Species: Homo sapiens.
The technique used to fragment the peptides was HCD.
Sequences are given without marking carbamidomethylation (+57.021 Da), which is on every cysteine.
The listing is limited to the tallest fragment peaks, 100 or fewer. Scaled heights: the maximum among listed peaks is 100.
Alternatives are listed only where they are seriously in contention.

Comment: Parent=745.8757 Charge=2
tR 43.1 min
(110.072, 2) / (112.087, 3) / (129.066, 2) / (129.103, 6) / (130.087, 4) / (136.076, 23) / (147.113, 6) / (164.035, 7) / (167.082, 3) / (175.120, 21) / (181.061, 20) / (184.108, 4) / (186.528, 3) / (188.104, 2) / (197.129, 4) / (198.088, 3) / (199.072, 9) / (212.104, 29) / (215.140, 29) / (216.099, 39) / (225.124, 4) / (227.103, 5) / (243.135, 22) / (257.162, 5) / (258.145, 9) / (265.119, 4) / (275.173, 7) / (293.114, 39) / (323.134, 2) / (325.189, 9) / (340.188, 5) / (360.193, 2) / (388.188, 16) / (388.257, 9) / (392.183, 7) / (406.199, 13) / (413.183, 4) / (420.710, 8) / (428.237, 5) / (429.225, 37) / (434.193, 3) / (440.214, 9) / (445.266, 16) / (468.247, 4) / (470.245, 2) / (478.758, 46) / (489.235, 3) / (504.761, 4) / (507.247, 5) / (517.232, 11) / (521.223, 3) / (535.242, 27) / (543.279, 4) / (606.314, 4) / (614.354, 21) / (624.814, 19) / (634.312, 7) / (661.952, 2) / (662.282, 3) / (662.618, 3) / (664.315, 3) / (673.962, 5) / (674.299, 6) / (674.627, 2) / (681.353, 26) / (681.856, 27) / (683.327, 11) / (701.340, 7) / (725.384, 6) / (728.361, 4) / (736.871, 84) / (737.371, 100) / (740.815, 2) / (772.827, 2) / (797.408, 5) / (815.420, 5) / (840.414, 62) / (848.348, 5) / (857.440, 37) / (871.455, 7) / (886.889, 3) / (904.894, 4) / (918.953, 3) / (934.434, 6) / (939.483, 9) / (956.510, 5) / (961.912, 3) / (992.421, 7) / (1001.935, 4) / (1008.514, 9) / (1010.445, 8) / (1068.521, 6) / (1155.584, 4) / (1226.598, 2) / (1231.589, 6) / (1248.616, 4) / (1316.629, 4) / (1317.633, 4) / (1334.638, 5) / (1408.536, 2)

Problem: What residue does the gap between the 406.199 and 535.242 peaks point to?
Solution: Delta = 129.043; match: glutamate (E) (residue mass 129.043).

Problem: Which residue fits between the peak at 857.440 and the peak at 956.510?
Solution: The interval measures 99.070 and matches valine (V), residue mass 99.068.

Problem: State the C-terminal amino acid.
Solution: R = arginine.

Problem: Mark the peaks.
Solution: 175.12 y1 +R; 445.27 y3 +NR; 857.44 y6 +PWE; 429.23 y6++; 956.51 y7 +V; 478.76 y7++; 543.28 y8++ +E; 1248.62 y9 +Y; 624.81 y9++; 681.35 y10++ +I; 243.14 b2 +EI; 406.20 b3 +Y; 535.24 b4 +E; 634.31 b5 +V; 1316.63 b10; 428.24 y3-NH3; 840.41 y6-NH3; 420.71 y6-NH3++; 939.48 y7-NH3; 470.25 y7-NH3++; 1068.52 y8-NH3; 1231.59 y9-NH3; 225.12 b2-H2O; 388.19 b3-H2O; 517.23 b4-H2O; 215.14 a2; 507.25 a4; 606.31 a5; 736.87 precursor-H2O++; 197.13 int(VP); 265.12 int(YE-CO); 293.11 int(YE); 392.18 int(YEV); 413.18 int(PWE); 489.24 int(YEVP); 683.33 int(PWENR); 112.09 imm(R-NH3); 136.08 imm(Y); 681.86 y10++ isotope; 737.37 precursor-H2O++ isotope; 1317.63 b10 isotope

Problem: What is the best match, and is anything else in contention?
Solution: EIYEVPWENRR
Match confidence: 99%

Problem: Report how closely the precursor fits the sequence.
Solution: The theoretical value, m/z 745.8730, yields a relative error of +3.7 ppm.

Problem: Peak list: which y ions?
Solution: y1, y3, y6, y7, y8, y9 and y10.

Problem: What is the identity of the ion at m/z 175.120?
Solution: m/z 175.120 = y1; the last residue (R), charge 1+.

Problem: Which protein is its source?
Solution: Cystatin-SN (CST1, P01037), residues 121 to 131.